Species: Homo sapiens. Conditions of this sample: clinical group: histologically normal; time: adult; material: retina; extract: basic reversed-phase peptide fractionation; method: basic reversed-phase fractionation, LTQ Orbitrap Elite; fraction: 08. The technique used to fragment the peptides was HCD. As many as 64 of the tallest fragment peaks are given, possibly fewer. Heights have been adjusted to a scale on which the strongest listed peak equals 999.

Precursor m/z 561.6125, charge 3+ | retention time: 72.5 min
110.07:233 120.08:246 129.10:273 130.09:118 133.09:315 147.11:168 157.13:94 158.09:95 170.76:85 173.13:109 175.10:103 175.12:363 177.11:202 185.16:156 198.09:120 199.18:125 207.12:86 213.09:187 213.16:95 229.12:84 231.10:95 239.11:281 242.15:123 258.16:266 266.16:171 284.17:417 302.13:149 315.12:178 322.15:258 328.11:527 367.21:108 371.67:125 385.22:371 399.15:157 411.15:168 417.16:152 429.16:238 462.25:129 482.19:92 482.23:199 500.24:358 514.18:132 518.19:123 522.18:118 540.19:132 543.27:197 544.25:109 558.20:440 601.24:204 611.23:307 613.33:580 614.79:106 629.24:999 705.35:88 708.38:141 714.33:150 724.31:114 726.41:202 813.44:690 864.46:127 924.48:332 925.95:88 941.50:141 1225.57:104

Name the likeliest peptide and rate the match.
1) PDDTEALQSLIDTHK | 99%

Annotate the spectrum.
147.11: y1; 284.17: y2; 385.22: y3; 500.24: y4; 613.33: y5; 726.41: y6; 813.44: y7; 941.50: y8; 213.09: b2; 328.11: b3; 429.16: b4; 558.20: b5; 629.24: b6; 129.10: y1-18; 130.09: y1-17; 266.16: y2-18; 367.21: y3-18; 482.23: y4-18; 924.48: y8-17; 462.25: y8-18^2; 411.15: b4-18; 540.19: b5-18; 611.23: b6-18; 724.31: b7-18; 601.24: a6; 229.12: int(ID); 231.10: int(TE); 239.11: int(TH); 242.15: int(LQ); 302.13: int(TEA); 417.16: int(DTEA); 110.07: H immonium

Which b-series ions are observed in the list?
b2, b3, b4, b5 and b6.